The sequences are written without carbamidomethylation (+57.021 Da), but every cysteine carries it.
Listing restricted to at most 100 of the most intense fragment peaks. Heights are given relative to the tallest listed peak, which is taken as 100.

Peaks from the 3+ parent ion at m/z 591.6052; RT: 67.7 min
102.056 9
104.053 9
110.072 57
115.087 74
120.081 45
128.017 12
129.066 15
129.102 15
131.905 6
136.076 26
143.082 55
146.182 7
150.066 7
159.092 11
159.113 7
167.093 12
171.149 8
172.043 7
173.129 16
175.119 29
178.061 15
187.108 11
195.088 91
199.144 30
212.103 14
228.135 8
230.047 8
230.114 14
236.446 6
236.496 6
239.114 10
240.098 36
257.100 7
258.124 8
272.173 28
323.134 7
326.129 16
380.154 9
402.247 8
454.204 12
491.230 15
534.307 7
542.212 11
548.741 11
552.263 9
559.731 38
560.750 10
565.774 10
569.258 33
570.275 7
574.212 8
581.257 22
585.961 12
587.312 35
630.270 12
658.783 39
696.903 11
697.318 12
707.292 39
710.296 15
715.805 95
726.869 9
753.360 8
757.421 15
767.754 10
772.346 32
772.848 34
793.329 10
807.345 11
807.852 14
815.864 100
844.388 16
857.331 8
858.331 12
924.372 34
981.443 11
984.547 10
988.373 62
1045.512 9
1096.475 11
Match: (+43.01)-VSINGYDHFCQHPR
Reliability: high
Formula: C76H109N25O23S | Monoisotopic mass: 1771.7849 Da | Precursor mass error: +5.0 ppm | Share of listed intensity explained: 49% | Protein's organism: Homo sapiens | Precursor neutral mass: 1771.794 Da | Residues the ladder does not order: C10-H12
Peak identities: 815.864 [y13++] | 715.805 [y11++] | 115.087 [a1+] | 110.072 [Imm-H] | 143.082 [b1+] | 120.081 [Imm-F] | 658.783 [y10++] | 707.292 [y11-NH3++] | 772.848 [y12++ isotope] | 772.346 [y12++] | 175.119 [y1+] | 272.173 [y2+] | 136.076 [Imm-Y] | 844.388 [y6+] | 491.230 [y7++] | 212.103 [b2-H2O+] | 230.114 [b2+] | 807.852 [y13-NH3++ isotope] | 630.270 [y9++] | 697.318 [y5+] | 807.345 [y13-NH3++] | 1096.475 [y8+] | 981.443 [y7+] | 548.741 [y8++] | 228.135 [IN internal]

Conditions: The sample was taken from Homo sapiens. The protease used was trypsin. Acquired with HCD fragmentation.